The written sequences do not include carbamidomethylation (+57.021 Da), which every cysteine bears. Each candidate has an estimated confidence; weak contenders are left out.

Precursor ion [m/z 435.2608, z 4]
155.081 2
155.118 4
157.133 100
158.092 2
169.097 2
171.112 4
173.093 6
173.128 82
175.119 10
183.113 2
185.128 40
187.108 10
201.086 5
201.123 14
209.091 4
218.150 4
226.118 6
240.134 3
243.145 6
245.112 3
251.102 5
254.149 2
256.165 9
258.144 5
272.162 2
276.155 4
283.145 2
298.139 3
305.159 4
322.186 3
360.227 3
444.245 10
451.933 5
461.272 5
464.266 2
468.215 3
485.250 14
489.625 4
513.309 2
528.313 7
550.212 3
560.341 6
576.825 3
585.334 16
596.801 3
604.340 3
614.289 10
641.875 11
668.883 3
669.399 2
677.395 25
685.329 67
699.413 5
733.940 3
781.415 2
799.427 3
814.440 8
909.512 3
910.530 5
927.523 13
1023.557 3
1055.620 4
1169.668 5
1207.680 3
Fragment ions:
* 276.155 = y2 +EK
* 444.245 = y4 +PA
* 699.413 = y6 +RV
* 814.440 = y7 +D
* 927.523 = y8 +I
* 464.266 = y8++
* 1055.620 = y9 +K
* 528.313 = y9++
* 1169.668 = y10 +N
* 585.334 = y10++
* 641.875 = y11++ +I
* 677.395 = y12++ +A
* 451.933 = y12+++
* 733.940 = y13++ +L
* 489.625 = y13+++
* 513.309 = y14+++ +A
* 201.123 = b2 +TV
* 272.162 = b3 +A
* 258.144 = y2-H2O
* 909.512 = y8-H2O
* 576.825 = y10-NH3++
* 668.883 = y12-NH3++
* 183.113 = b2-H2O
* 254.149 = b3-H2O
* 173.128 = a2
* 298.139 = int PAE
Top hit: TVALAINKIDRVPAEK
Assignment confidence: 0.99
Molecular formula: C77H136N22O23
Mass error: -0.4 ppm
Bond coverage: 11 of 15
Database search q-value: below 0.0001
Protein: GTPase Era (era, Q5LVK9)
Position in protein: 117-132
Measured neutral mass: 1737.014 Da
Apparently also in the isolation window: AIAEYFR (2+, m/z 435.23): y1 175.119, b2 185.128, b3 256.165, y2 322.186, y3 485.250, y4 614.289, y5 685.329

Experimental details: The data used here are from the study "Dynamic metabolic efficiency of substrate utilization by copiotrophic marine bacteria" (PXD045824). The study's record names Alteromonas macleodii and Ruegeria pomeroyi DSS-3. The sample: strain: DSS-3; material: cells; medium: acetate. Protease: trypsin. Instrument of acquisition: Orbitrap Fusion.